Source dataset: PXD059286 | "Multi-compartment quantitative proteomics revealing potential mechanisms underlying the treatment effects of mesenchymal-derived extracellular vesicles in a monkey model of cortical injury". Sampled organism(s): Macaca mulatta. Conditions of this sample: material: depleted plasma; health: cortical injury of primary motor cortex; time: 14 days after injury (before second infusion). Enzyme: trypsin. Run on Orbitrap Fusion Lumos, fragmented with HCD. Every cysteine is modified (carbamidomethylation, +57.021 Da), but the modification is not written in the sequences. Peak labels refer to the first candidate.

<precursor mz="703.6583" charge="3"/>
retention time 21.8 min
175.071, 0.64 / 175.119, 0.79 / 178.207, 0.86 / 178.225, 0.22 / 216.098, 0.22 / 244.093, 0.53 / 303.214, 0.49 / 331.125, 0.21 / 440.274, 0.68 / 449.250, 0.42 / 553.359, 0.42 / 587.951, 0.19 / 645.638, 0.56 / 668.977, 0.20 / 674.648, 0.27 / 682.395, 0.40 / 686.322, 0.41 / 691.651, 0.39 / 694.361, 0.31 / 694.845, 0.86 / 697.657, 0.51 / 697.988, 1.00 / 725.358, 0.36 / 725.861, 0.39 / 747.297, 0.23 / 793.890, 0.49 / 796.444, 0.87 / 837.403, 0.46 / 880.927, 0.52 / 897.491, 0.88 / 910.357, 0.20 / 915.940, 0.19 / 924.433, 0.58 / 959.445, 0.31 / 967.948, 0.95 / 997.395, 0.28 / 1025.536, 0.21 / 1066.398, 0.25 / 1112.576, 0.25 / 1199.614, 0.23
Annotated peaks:
175.119	y1 +R
303.214	y2 +K
440.274	y3 +H
553.359	y4 +I
682.395	y5 +E
796.444	y6 +N
897.491	y7 +T
449.250	y7++
1025.536	y8 +Q
1112.576	y9 +S
1199.614	y10 +S
725.358	y12++ +SY
793.890	y13++ +H
837.403	y14++ +S
880.927	y15++ +S
924.433	y16++ +S
967.948	y17++ +S
645.638	y17+++
674.648	y18+++ +S
175.071	b2 +SS
747.297	b8
910.357	b9 +Y
997.395	b10 +S
959.445	y17-NH3++
244.093	b3-H2O
331.125	b4-H2O
1066.398	b11-H2O
697.657	precursor-H2O+++
697.988	precursor-NH3+++
216.098	internal SQ
725.861	y12++ isotope
Matches:
#1 SSSSSSHSYSSQTNEIHKR: 99%
PTMs: none
Bond coverage: 18 of 18
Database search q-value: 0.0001